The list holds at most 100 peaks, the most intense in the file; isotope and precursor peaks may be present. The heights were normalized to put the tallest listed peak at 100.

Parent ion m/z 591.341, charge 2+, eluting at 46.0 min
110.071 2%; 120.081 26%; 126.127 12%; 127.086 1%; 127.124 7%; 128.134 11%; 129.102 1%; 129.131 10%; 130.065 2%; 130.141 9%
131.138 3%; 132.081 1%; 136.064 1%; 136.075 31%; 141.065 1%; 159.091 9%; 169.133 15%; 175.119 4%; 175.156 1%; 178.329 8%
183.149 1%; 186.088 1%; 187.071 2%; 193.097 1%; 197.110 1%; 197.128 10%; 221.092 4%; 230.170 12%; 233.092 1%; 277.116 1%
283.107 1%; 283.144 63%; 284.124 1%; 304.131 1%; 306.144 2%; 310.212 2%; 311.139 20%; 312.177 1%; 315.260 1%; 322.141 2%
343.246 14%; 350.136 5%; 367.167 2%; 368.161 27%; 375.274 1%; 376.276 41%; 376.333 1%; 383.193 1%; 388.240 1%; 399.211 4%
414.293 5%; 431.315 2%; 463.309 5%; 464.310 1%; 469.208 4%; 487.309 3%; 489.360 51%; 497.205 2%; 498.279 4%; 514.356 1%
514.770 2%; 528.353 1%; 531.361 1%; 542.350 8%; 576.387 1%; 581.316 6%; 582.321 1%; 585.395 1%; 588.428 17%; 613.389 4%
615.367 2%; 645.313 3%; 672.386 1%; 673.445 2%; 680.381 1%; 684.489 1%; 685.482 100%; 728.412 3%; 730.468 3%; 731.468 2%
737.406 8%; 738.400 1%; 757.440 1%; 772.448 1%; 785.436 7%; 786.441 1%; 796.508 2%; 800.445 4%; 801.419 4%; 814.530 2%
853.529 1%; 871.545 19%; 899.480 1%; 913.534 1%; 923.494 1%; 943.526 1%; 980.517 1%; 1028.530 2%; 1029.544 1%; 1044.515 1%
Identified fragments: 120.081 = immonium F, 126.127 = reporter ion, 127.124 = reporter ion, 128.134 = reporter ion, 129.131 = reporter ion, 130.141 = reporter ion, 131.138 = reporter ion, 136.075 = immonium Y, 169.133 = int. PV-CO, 187.071 = int. GE, 193.097 = int. YG-CO, 197.128 = int. PV, 221.092 = int. YG, 230.170 = intact tag, 283.144 = a2+, 284.124 = int. GEP, 310.212 = int. PVI, 311.139 = b2+, 343.246 = y4++, 350.136 = int. YGE, 368.161 = b3+, 376.276 = y1+, 383.193 = int. GEPV, 469.208 = a4+, 489.360 = y2+, 497.205 = b4+, 588.428 = y3+, 685.482 = y4+, 796.508 = y5-H2O+, 814.530 = y5+, 853.529 = y6-H2O+, 871.545 = y6+
Interpretation: FYGEPVIK[TMT6plex]
Match confidence: almost certain, 99%
Modified residues: a TMT 6/10/11-plex tag on K8
Molecular formula: C55[13C]4H89N10[15N]O14
Calculated monoisotopic mass: 1180.6695 Da
Intensity explained: 78%
Bonds covered: 6 of 7
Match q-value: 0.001

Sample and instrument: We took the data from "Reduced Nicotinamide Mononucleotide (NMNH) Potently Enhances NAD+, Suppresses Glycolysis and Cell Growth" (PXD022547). The sample was prepared from Homo sapiens. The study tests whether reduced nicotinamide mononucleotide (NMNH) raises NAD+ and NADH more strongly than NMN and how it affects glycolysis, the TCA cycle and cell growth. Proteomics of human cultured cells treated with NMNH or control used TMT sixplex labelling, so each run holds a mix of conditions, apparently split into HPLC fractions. Sample details: material: cultured cells. Digestion was done with trypsin. For these measurements the instrument was Orbitrap Fusion Lumos and fragmentation was done by HCD.